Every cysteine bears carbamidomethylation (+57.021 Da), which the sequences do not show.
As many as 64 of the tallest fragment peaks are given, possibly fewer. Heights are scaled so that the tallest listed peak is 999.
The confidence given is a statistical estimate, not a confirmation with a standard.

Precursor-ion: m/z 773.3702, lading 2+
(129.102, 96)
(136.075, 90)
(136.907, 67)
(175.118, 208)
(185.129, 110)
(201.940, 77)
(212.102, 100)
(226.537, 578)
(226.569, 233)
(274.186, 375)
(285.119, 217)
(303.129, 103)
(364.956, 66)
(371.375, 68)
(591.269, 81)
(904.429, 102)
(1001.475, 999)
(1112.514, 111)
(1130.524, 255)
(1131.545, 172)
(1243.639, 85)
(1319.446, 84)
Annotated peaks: 175.12 -> y1 | 274.19 -> y2 | 904.43 -> y8 | 1001.48 -> y9 | 1130.52 -> y10 | 303.13 -> b4 | 1112.51 -> y10-H2O | 285.12 -> b4-H2O | 185.13 -> int AL | 212.10 -> int PN
Best candidate: SGSALEPNCAVADVR
Assignment confidence: fairly confident
PTMs: only the fixed ones; Calculated mass: 1544.7253 Da; Error: +0.4 ppm; Share of listed intensity explained: 60%; Backbone bonds with an ion: 6 of 14; Stretches of unproven order: S1-A4, N8-D13

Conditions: The sample: material: tomb wall material. Enzyme used for proteolysis: trypsin. Instrument: Orbitrap Exploris 480.